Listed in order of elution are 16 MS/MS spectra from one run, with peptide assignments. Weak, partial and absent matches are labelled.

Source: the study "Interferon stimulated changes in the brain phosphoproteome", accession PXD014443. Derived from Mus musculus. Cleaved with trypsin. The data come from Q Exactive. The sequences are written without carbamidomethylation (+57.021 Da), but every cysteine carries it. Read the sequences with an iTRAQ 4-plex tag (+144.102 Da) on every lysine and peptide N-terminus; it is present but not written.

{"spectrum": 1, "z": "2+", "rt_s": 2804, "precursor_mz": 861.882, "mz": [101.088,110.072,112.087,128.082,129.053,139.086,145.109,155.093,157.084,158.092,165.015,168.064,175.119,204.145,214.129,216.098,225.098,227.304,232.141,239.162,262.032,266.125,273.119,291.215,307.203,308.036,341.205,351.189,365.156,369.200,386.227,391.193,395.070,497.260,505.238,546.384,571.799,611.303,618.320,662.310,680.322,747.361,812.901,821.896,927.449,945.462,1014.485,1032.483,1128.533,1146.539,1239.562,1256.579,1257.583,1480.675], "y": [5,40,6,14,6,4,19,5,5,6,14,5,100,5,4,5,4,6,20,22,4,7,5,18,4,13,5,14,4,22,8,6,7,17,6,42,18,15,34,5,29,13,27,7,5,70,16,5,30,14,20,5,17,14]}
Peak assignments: 175.119: y1; 391.193: y3; 505.238: y4; 618.320: y5; 747.361: y6; 945.462: y8; 232.141: b1; 369.200: b2; 497.260: b3; 611.303: b4; 158.092: y1-NH3; 273.119: y2-NH3; 927.449: y8-H2O; 1014.485: y9-H3PO4; 1128.533: y10-H3PO4; 1256.579: y11-H3PO4; 351.189: b2-H2O; 680.322: b5-H3PO4; 204.145: a1; 341.205: a2; 812.901: precursor-H3PO4(2+); 216.098: internal NT; 266.125: internal HQ; 110.072: imm(H); 112.087: imm(R-NH3); 145.109: cleaved tag
Suggested sequence: SHQNS(ph)PTELNTDR (0.99)
Calculated mass: 1721.7492 Da | Intensity explained: 64% | Bond coverage: 10 of 12 | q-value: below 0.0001 | Protein's organism: Mus musculus

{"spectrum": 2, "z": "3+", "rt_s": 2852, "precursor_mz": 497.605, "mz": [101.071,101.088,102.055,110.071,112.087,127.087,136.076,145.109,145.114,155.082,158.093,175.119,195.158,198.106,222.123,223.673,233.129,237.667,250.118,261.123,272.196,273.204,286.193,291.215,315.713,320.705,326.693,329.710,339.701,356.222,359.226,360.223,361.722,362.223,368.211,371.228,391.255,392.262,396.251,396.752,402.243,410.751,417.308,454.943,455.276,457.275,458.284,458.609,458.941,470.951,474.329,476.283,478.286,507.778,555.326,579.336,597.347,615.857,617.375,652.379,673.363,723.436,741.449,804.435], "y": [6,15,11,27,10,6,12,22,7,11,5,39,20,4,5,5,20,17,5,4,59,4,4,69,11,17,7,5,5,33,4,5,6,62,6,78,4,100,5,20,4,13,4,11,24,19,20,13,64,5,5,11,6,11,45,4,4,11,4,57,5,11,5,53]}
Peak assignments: 291.215: y1; 392.262: y2; 555.326: y3; 652.379: y4; 326.693: y4(2+); 417.308: b1; 474.329: b2; 237.667: b2(2+); 286.193: b3(2+); 329.710: b4(2+); 273.204: y1-H2O; 368.211: y5-H3PO4(2+); 320.705: b4-H2O(2+); 741.449: b5-H3PO4; 371.228: b5-H3PO4(2+); 136.076: imm(Y); 145.109: cleaved tag
Suggested sequence: KGPST(ph)PYTK (0.50); else KGPS(ph)TPYTK (0.50)
The fragments leave the site open.
Protein's organism: Mus musculus

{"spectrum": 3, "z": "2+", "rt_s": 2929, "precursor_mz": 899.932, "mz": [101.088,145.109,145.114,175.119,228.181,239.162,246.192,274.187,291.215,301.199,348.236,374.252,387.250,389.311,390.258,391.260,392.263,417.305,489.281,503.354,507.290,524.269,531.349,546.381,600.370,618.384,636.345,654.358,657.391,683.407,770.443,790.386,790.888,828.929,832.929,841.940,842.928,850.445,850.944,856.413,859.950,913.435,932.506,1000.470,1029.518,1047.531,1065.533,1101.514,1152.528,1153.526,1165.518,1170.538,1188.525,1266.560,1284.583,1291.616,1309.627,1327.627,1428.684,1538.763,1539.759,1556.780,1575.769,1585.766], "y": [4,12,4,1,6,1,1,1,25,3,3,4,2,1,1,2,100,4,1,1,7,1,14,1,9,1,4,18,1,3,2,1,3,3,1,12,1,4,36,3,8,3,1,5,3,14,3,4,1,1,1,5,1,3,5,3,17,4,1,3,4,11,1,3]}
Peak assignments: 291.215: y1; 392.263: y2; 507.290: y3; 654.358: y4; 856.413: y6; 913.435: y7; 1000.470: y8; 1101.514: y9; 417.305: b1; 531.349: b2; 274.187: y1-NH3; 374.252: y2-H2O; 489.281: y3-H2O; 636.345: y4-H2O; 1170.538: y10-H3PO4; 1284.583: y11-H3PO4; 600.370: b3-H3PO4; 932.506: b7-H3PO4; 1047.531: b8-H3PO4; 524.269: b8-H3PO4(2+); 1309.627: b10-H3PO4; 389.311: a1; 503.354: a2; 850.944: precursor-H3PO4(2+); 145.109: cleaved tag
Suggested sequence: KNS(ph)TSGSDFDTK (0.85); else KNST(ph)SGSDFDTK (0.15)
The fragments leave the site open.
Calculated mass: 1797.8511 Da | Intensity explained: 72% | Bond coverage: 10 of 11 | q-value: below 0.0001 | Protein's organism: Mus musculus

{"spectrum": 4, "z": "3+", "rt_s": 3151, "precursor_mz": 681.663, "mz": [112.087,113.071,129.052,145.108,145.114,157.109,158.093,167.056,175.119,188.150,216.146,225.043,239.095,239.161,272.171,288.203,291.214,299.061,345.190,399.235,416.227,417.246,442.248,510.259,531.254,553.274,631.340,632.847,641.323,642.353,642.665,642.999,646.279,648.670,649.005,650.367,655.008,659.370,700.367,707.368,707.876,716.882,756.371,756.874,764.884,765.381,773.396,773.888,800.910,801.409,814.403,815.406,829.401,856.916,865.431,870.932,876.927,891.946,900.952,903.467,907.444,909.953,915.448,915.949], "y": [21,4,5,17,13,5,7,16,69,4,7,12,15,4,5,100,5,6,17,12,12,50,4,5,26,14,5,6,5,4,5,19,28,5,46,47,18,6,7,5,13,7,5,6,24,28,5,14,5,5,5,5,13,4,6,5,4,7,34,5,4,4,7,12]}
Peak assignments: 175.119: y1; 288.203: y2; 417.246: y3; 631.340: y5; 756.874: y11(2+); 216.146: b1; 345.190: b2; 416.227: b3; 531.254: b4; 646.279: b5; 157.109: y1-H2O; 158.093: y1-NH3; 399.235: y3-H2O; 700.367: y6-H3PO4; 814.403: y7-H3PO4; 650.367: y10-H3PO4(2+); 707.876: y11-H3PO4(2+); 800.910: y13-H3PO4(2+); 865.431: y14-H3PO4(2+); 707.368: b11-H3PO4(2+); 764.884: b12-H3PO4(2+); 829.401: b13-H3PO4(2+); 188.150: a1; 649.005: precursor-H3PO4(3+); 112.087: imm(R-NH3); 145.108: cleaved tag; 765.381: b12-H3PO4(2+) isotope; 801.409: y13-H3PO4(2+) isotope; 815.406: y7-H3PO4 isotope
Suggested sequence: AEADDGKRNS(ph)VDELR (0.99)
Calculated mass: 2041.9673 Da | Intensity explained: 67% | Bond coverage: 9 of 14 | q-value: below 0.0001 | Protein's organism: Mus musculus

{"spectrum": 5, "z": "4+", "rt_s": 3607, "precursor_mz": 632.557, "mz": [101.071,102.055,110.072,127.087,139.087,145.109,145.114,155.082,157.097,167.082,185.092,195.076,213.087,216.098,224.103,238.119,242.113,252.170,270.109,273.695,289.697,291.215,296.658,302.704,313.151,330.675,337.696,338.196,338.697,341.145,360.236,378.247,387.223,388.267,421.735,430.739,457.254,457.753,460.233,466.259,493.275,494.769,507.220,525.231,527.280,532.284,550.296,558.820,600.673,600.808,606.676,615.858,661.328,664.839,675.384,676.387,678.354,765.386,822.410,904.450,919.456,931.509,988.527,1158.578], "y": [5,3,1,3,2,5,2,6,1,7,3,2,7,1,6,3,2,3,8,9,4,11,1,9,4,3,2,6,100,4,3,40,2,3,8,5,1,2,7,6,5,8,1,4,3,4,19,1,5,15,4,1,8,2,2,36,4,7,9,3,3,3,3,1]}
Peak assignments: 291.215: y1; 378.247: y2; 493.275: y3; 550.296: y4; 678.354: y5; 765.386: y6; 822.410: y7; 919.456: y8; 460.233: y8(2+); 676.387: b4; 338.697: b4(2+); 387.223: b5(2+); 430.739: b6(2+); 931.509: b7; 466.259: b7(2+); 988.527: b8; 494.769: b8(2+); 600.808: b10(2+); 664.839: b12(2+); 360.236: y2-H2O; 532.284: y4-H2O; 661.328: y5-NH3; 330.675: y5-H2O(2+); 1158.578: y11-H3PO4; 421.735: b6-H2O(2+); 457.254: b7-H2O(2+); 127.087: internal GP-CO; 155.082: internal GP; 157.097: internal PS-CO; 167.082: internal PS-H2O; 185.092: internal PS; 213.087: internal DP; 216.098: internal SQ; 224.103: internal PGS-H2O; 242.113: internal PGS; 270.109: internal GDP; 313.151: internal PSAG; 341.145: internal AGPD; 525.231: internal PSAGPD; 101.071: imm(Q); 145.109: cleaved tag
Suggested sequence: KSGDPSAGPDAGLS(ph)PGSQGDSK (0.99)
Calculated mass: 2526.1965 Da | Intensity explained: 84% | Bond coverage: 15 of 21 | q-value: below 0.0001 | Protein's organism: Mus musculus

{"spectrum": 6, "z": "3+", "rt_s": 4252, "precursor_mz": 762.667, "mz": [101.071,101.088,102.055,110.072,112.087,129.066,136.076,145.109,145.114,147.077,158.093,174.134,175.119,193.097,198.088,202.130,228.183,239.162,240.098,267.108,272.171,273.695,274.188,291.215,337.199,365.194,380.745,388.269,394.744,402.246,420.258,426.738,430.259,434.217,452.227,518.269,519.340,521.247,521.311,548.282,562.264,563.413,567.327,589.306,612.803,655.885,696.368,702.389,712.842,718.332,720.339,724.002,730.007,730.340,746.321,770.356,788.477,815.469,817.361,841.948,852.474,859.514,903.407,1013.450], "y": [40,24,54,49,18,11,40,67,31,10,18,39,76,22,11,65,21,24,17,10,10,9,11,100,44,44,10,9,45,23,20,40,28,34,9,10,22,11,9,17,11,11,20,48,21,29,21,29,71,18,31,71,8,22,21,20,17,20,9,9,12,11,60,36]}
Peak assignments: 291.215: y1; 420.258: y2; 567.327: y3; 696.368: y4; 852.474: y5; 426.738: y5(2+); 548.282: y7(2+); 612.803: y8(2+); 712.842: y10(2+); 770.356: y11(2+); 202.130: b1; 365.194: b2; 452.227: b3; 274.188: y1-NH3; 402.246: y2-H2O; 434.217: b3-H2O; 521.247: b4-H3PO4; 174.134: a1; 337.199: a2; 730.007: precursor-H3PO4(3+); 562.264: internal REFE; 101.071: imm(Q); 102.055: imm(E); 112.087: imm(R-NH3); 136.076: imm(Y); 145.109: cleaved tag
Suggested sequence: GYSS(ph)QDAEEQDREFEK (0.80); else GYS(ph)SQDAEEQDREFEK (0.20)
The fragments leave the site open.
Protein's organism: Mus musculus

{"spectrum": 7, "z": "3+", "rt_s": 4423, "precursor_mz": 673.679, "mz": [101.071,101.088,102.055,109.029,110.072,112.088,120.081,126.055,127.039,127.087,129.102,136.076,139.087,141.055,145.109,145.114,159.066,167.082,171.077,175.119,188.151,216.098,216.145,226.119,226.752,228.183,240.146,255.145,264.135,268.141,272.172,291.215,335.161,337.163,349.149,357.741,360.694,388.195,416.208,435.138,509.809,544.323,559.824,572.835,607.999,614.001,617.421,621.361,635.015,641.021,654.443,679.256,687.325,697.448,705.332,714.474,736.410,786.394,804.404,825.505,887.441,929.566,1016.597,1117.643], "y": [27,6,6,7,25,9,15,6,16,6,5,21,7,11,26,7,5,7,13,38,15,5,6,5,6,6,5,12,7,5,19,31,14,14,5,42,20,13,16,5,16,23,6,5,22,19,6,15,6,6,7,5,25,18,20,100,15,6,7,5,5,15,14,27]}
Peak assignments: 175.119: y1; 617.421: y4; 714.474: y5; 357.741: y5(2+); 929.566: y7; 1016.597: y8; 1117.643: y9; 216.145: b1; 697.448: y5-NH3; 825.505: y6-NH3; 416.208: b3-H3PO4; 705.332: b6-H3PO4; 804.404: b7-H3PO4; 188.151: a1; 641.021: precursor-H3PO4(3+); 101.071: imm(Q); 112.088: imm(R-NH3); 145.109: cleaved tag
Suggested sequence: AMS(ph)TTSVTSSQPGKLR (0.75); else AMSTT(ph)SVTSSQPGKLR (0.10); else AMSTTS(ph)VTSSQPGKLR (0.10); else AMST(ph)TSVTSSQPGKLR (0.05)
The fragments leave the site open.
Protein's organism: Mus musculus

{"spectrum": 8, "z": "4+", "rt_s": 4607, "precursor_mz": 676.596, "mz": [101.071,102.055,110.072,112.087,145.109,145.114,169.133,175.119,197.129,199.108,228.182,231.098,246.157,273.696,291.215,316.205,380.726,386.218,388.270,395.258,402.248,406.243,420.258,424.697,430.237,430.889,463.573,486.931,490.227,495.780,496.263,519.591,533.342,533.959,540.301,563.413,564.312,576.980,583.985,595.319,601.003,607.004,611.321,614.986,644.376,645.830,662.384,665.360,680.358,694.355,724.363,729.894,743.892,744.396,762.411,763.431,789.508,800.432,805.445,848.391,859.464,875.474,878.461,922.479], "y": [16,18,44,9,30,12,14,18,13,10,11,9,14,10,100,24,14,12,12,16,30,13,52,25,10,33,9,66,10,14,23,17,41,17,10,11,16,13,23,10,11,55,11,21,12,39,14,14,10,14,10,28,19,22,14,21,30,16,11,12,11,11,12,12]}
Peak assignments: 291.215: y1; 420.258: y2; 533.342: y3; 662.384: y4; 763.431: y5; 878.461: y6; 490.227: b3; 848.391: b6; 424.697: b6(2+); 611.321: b8(2+); 402.248: y2-H2O; 644.376: y4-H2O; 645.830: b9-H3PO4(2+); 694.355: b10-H3PO4(2+); 743.892: b11-H3PO4(2+); 800.432: b12-H3PO4(2+); 246.157: a1; 101.071: imm(Q); 102.055: imm(E); 112.087: imm(R-NH3); 145.109: cleaved tag; 744.396: b11-H3PO4(2+) isotope
Suggested sequence: ETDRSDTKS(ph)PVLQDTEIEK (0.90)
Calculated mass: 2702.3377 Da | Intensity explained: 42% | Bond coverage: 9 of 18 | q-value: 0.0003 | Protein's organism: Mus musculus

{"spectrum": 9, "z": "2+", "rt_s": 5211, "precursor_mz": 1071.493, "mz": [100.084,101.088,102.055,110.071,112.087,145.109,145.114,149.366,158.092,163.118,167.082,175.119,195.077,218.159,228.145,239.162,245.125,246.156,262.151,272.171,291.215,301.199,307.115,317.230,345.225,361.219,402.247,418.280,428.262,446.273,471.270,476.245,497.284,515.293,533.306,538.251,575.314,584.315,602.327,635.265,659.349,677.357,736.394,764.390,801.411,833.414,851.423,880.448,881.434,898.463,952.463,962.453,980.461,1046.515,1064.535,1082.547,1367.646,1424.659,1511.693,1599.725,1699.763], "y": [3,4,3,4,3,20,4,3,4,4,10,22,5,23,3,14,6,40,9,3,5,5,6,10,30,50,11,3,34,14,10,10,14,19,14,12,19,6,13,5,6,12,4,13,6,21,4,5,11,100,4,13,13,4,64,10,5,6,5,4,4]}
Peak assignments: 175.119: y1; 262.151: y2; 361.219: y3; 476.245: y4; 575.314: y5; 801.411: y7; 898.463: y8; 246.156: b1; 345.225: b2; 446.273: b3; 533.306: b4; 677.357: b6; 764.390: b7; 851.423: b8; 980.461: b9; 158.092: y1-NH3; 245.125: y2-NH3; 880.448: y8-H2O; 881.434: y8-NH3; 1064.535: y10-H3PO4; 1367.646: y13-H3PO4; 1424.659: y14-H3PO4; 1511.693: y15-H3PO4; 1699.763: y17-H3PO4; 428.262: b3-H2O; 515.293: b4-H2O; 602.327: b5-H2O; 659.349: b6-H2O; 833.414: b8-H2O; 962.453: b9-H2O; 218.159: a1; 317.230: a2; 418.280: a3; 736.394: a7; 538.251: internal PPEVD; 102.055: imm(E); 112.087: imm(R-NH3); 145.109: cleaved tag
Suggested sequence: TVTSSGSSEPS(ph)PPEVDVSR (0.99)
Calculated mass: 2140.9647 Da | Intensity explained: 82% | Bond coverage: 15 of 18 | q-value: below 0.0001 | Protein's organism: Mus musculus

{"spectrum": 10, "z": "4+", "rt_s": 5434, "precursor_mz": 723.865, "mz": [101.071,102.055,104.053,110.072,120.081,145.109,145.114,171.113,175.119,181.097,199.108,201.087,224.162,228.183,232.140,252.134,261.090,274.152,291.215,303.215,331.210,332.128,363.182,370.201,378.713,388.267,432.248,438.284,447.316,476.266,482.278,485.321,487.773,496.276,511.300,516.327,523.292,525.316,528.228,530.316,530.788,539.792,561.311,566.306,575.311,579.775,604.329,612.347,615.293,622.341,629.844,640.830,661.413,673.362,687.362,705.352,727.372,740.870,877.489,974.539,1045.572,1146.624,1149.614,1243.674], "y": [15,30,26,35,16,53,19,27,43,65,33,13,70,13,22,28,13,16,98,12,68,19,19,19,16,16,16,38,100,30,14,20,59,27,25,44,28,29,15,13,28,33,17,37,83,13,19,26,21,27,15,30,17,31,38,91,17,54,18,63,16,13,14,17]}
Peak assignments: 175.119: y1; 447.316: y2; 224.162: y2(2+); 661.413: y4; 331.210: y4(2+); 877.489: y6; 974.539: y7; 487.773: y7(2+); 1045.572: y8; 523.292: y8(2+); 1146.624: y9; 1243.674: y10; 622.341: y10(2+); 274.152: b1; 432.248: b7-H3PO4(2+); 496.276: b8-H3PO4(2+); 539.792: b9-H3PO4(2+); 579.775: b9-H2O(2+); 1149.614: b10-H3PO4; 575.311: b10-H3PO4(2+); 615.293: b10-H2O(2+); 640.830: b11-H3PO4(2+); 705.352: b12-H3PO4(2+); 740.870: b13-H3PO4(2+); 171.113: internal PT-CO; 181.097: internal PT-H2O; 199.108: internal PT; 201.087: internal EA; 261.090: internal ME; 332.128: internal AME; 528.228: internal PTDVD; 101.071: imm(Q); 102.055: imm(E); 104.053: imm(M); 145.109: cleaved tag
Suggested sequence: EGPRPLS(ph)QSAMEAAPTAPTDVDKR (0.90)
Calculated mass: 2891.4092 Da | Intensity explained: 62% | Bond coverage: 9 of 23 | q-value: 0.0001 | Protein's organism: Mus musculus

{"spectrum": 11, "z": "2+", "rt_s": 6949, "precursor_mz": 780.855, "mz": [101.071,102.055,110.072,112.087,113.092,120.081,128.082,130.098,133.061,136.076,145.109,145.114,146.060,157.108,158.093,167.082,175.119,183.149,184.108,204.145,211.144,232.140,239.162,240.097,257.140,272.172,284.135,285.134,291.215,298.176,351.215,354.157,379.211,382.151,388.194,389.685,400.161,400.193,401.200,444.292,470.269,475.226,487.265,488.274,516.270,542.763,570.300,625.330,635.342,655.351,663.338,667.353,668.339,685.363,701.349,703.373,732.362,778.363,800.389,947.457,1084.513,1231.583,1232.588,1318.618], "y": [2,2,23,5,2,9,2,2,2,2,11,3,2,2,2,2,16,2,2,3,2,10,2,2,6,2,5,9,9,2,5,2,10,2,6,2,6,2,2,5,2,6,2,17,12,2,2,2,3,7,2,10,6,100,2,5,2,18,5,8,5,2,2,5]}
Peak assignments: 175.119: y1; 232.140: b1; 379.211: b2; 516.270: b3; 663.338: b4; 778.363: b5; 157.108: y1-H2O; 158.093: y1-NH3; 388.194: y4-H3PO4; 475.226: y5-H3PO4; 685.363: y7-H3PO4; 800.389: y8-H3PO4; 947.457: y9-H3PO4; 1084.513: y10-H3PO4; 542.763: y10-H3PO4(2+); 1231.583: y11-H3PO4; 204.145: a1; 351.215: a2; 488.274: a3; 635.342: a4; 183.149: internal PL-CO; 211.144: internal PL; 257.140: internal FH-CO; 285.134: internal FH; 298.176: internal PLS; 400.161: internal HFD; 110.072: imm(H); 112.087: imm(R-NH3); 120.081: imm(F); 145.109: cleaved tag; 1232.588: y11-H3PO4 isotope
Suggested sequence: SFHFDPLSSGS(ph)R (0.55); else SFHFDPLSS(ph)GSR (0.35)
The fragments leave the site open.
Protein's organism: Mus musculus

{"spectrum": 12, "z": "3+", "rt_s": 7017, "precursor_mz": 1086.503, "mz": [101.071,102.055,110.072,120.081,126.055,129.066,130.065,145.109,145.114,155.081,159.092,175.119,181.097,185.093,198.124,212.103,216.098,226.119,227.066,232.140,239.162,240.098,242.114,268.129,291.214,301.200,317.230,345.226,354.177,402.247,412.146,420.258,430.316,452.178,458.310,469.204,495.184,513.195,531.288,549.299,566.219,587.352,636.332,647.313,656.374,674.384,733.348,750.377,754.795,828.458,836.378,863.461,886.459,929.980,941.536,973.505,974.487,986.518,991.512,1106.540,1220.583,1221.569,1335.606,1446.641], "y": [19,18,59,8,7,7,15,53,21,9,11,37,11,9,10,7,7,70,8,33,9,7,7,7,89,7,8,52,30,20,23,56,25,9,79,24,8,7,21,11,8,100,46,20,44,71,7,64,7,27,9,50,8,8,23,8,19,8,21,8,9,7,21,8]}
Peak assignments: 291.214: y1; 420.258: y2; 549.299: y3; 636.332: y4; 750.377: y5; 863.461: y6; 991.512: y7; 1106.540: y8; 1220.583: y9; 1335.606: y10; 232.140: b1; 345.226: b2; 458.310: b3; 587.352: b4; 674.384: b5; 828.458: b7; 941.536: b8; 402.247: y2-H2O; 531.288: y3-H2O; 733.348: y5-NH3; 973.505: y7-H2O; 974.487: y7-NH3; 1446.641: y11-NH3; 836.378: y13-NH3(2+); 656.374: b5-H2O; 317.230: a2; 430.316: a3; 155.081: internal PG; 185.093: internal SP; 198.124: internal PQ-CO; 226.119: internal PQ; 242.114: internal SPG; 354.177: internal PQQ; 469.204: internal PQQD; 101.071: imm(Q); 102.055: imm(E); 145.109: cleaved tag
Suggested sequence: SLLESPGLT(ph)SGSDTPQQDNDQLNSEEK (0.45); else SLLESPGLTS(ph)GSDTPQQDNDQLNSEEK (0.30); else SLLESPGLTSGSDT(ph)PQQDNDQLNSEEK (0.15); else SLLESPGLTSGS(ph)DTPQQDNDQLNSEEK (0.05)
The fragments leave the site open.
Protein's organism: Mus musculus

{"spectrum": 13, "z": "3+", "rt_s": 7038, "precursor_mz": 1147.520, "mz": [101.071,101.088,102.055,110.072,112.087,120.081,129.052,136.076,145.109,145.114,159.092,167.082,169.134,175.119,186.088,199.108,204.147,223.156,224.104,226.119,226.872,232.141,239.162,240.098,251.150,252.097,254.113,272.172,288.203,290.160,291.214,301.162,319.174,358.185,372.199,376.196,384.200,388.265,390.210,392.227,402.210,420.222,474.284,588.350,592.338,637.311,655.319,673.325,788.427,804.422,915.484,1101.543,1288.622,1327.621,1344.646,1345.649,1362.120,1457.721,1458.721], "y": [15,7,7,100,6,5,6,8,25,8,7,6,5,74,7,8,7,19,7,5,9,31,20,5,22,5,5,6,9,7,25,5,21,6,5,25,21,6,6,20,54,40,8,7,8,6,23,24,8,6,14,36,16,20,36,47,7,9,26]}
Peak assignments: 175.119: y1; 288.203: y2; 474.284: y3; 915.484: y7; 1101.543: y9; 1344.646: y11; 1457.721: y12; 232.141: b1; 319.174: b2; 420.222: b3; 1327.621: y11-NH3; 301.162: b2-H2O; 402.210: b3-H2O; 673.325: b6-H3PO4; 204.147: a1; 392.227: a3; 186.088: internal GQ; 199.108: internal TP; 223.156: internal HL-CO; 251.150: internal HL; 101.071: imm(Q); 102.055: imm(E); 110.072: imm(H); 112.087: imm(R-NH3); 159.092: imm(W); 145.109: cleaved tag; 1345.649: y11 isotope
Suggested sequence: SSTPSS(ph)PTGTSSTDSGGQHLGWGEQQGQWLR (0.70); else SSTPS(ph)SPTGTSSTDSGGQHLGWGEQQGQWLR (0.15); else something else (0.15)
The fragments leave the site open.
Protein's organism: Mus musculus

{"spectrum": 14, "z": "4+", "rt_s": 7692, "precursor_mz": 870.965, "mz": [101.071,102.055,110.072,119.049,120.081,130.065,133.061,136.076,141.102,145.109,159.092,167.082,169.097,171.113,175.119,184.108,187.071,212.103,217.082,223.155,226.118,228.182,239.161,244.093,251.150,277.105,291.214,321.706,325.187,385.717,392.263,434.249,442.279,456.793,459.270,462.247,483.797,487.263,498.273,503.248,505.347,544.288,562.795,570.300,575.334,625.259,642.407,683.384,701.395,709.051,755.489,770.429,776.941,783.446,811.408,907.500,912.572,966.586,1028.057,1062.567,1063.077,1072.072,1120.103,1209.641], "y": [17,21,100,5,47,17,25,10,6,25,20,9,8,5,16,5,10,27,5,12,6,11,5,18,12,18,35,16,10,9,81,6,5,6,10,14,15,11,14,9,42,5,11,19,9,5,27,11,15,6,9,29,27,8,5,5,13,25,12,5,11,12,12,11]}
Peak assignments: 291.214: y1; 392.263: y2; 505.347: y3; 642.407: y4; 321.706: y4(2+); 755.489: y5; 966.586: y7; 483.797: y7(2+); 770.429: b6-H3PO4; 385.717: b6-H3PO4(2+); 498.273: b8-H3PO4(2+); 562.795: b9-H3PO4(2+); 776.941: b12-H3PO4(2+); 1028.057: b16-H3PO4(2+); 184.108: internal PN-CO; 212.103: internal PN; 217.082: internal ES; 223.155: internal LH-CO; 226.118: internal PQ; 251.150: internal LH; 325.187: internal PNL; 462.247: internal PNLH; 503.248: internal PYLE; 575.334: internal PNLHI; 783.446: internal PQEVGK; 101.071: imm(Q); 102.055: imm(E); 110.072: imm(H); 120.081: imm(F); 136.076: imm(Y); 145.109: cleaved tag
Suggested sequence: ERLSAS(ph)PQEVGKPYLESFQPNLHITK (0.90); else ERLS(ph)ASPQEVGKPYLESFQPNLHITK (0.10)
The fragments leave the site open.
Calculated mass: 3479.8179 Da | Intensity explained: 67% | Bond coverage: 6 of 25 | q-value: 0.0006 | Protein's organism: Mus musculus

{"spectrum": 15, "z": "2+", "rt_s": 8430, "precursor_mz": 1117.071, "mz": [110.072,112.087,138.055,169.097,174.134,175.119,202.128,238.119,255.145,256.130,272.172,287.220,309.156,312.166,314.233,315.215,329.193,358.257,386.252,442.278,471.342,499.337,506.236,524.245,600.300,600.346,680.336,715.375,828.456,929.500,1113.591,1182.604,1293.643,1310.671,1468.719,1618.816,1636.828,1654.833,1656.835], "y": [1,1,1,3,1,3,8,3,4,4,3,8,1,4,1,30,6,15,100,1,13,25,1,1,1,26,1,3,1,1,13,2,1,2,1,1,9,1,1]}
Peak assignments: 175.119: y1; 272.172: y2; 329.193: y3; 442.278: y4; 600.346: y6; 715.375: y7; 828.456: y8; 929.500: y9; 1113.591: y11; 202.128: b1; 315.215: b2; 386.252: b3; 499.337: b4; 255.145: y2-NH3; 312.166: y3-NH3; 1182.604: y12-H3PO4; 1310.671: y13-H3PO4; 1636.828: y17-H3PO4; 174.134: a1; 287.220: a2; 358.257: a3; 471.342: a4; 169.097: internal PA; 238.119: internal PAS-H2O; 256.130: internal PAS; 112.087: imm(R-NH3)
Suggested sequence: GLALPASAQS(ph)PSTLDSALGPR (0.95)
Calculated mass: 2232.1273 Da | Intensity explained: 95% | Bond coverage: 13 of 20 | Protein's organism: Mus musculus

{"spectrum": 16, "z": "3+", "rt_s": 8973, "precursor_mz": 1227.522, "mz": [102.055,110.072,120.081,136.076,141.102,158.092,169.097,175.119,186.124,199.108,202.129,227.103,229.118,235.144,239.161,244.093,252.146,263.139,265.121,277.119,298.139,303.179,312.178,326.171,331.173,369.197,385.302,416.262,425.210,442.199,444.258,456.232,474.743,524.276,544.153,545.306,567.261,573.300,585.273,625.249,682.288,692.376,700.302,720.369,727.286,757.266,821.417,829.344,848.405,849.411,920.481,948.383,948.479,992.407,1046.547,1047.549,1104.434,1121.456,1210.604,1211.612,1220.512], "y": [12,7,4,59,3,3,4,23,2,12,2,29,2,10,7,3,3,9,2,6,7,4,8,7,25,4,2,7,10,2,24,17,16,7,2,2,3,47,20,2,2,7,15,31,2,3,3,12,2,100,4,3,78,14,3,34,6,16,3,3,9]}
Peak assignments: 175.119: y1; 312.178: y2; 369.197: y3; 456.232: y4; 585.273: y5; 700.302: y6; 829.344: y7; 992.407: y8; 1121.456: y9; 1220.512: y10; 202.129: b1; 331.173: b2; 444.258: b3; 573.300: b4; 720.369: b5; 849.411: b6; 948.479: b7; 1047.549: b8; 1210.604: b9; 158.092: y1-NH3; 567.261: y5-H2O; 682.288: y6-H2O; 303.179: a2; 416.262: a3; 545.306: a4; 692.376: a5; 821.417: a6; 920.481: a7; 141.102: internal AP-CO; 169.097: internal AP; 199.108: internal PE-CO; 227.103: internal PE; 229.118: internal EV; 235.144: internal VY-CO; 244.093: internal EN; 263.139: internal VY; 277.119: internal EF; 298.139: internal APE; 326.171: internal PEV; 102.055: imm(E); 110.072: imm(H); 120.081: imm(F); 136.076: imm(Y); 1211.612: b9 isotope
Suggested sequence: GEIEFEVVYVAPEVDS(ph)DDENVEYEDESGHR (0.98)
Calculated mass: 3679.5485 Da | Intensity explained: 90% | Bond coverage: 19 of 29 | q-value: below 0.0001 | Protein's organism: Mus musculus